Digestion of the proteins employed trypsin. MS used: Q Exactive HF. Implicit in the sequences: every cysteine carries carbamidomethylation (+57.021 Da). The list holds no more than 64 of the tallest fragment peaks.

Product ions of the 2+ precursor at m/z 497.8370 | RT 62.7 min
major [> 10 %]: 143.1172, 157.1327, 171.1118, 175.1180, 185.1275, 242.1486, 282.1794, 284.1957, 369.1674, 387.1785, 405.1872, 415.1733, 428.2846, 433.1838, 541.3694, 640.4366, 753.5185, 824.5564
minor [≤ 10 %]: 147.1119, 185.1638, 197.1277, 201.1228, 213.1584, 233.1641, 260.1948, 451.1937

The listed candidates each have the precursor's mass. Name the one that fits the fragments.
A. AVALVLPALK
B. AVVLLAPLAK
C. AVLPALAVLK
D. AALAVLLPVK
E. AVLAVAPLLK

Which one? A, AVALVLPALK.

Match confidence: confident
Interpreted peaks: 147.11 y(1) +K | 260.19 y(2) +L | 428.28 y(4) +PA | 541.37 y(5) +L | 640.44 y(6) +V | 753.52 y(7) +L | 824.56 y(8) +A | 171.11 b(2) +AV | 242.15 b(3) +A | 143.12 a(2) | 157.13 int(AL-28) | 185.13 int(AL) | 185.16 int(LV-28) | 213.16 int(LV) | 282.18 int(LPA) | 284.20 int(VAL)